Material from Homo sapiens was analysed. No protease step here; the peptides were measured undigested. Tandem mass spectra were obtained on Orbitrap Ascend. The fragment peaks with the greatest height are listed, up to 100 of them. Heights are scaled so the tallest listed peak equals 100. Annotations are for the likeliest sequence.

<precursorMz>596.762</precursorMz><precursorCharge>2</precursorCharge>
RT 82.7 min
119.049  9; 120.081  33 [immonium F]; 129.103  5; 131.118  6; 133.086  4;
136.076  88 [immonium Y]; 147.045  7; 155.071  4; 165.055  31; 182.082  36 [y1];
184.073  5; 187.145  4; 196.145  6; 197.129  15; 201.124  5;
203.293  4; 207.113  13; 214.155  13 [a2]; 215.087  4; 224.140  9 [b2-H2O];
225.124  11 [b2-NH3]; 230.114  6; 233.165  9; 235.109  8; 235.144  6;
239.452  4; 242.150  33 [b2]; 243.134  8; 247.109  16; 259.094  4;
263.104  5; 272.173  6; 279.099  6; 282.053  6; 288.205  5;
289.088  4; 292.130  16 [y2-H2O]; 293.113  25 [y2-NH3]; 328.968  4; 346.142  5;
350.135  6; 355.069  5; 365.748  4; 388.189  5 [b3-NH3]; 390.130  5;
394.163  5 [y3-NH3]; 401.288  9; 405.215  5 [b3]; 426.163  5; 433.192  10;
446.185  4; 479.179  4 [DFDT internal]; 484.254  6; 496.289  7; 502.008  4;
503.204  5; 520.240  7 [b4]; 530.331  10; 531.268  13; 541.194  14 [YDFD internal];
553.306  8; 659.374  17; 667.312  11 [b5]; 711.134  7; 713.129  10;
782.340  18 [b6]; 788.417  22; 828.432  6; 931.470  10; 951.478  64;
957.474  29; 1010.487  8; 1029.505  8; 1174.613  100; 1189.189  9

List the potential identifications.
LQYDFDTQY 99%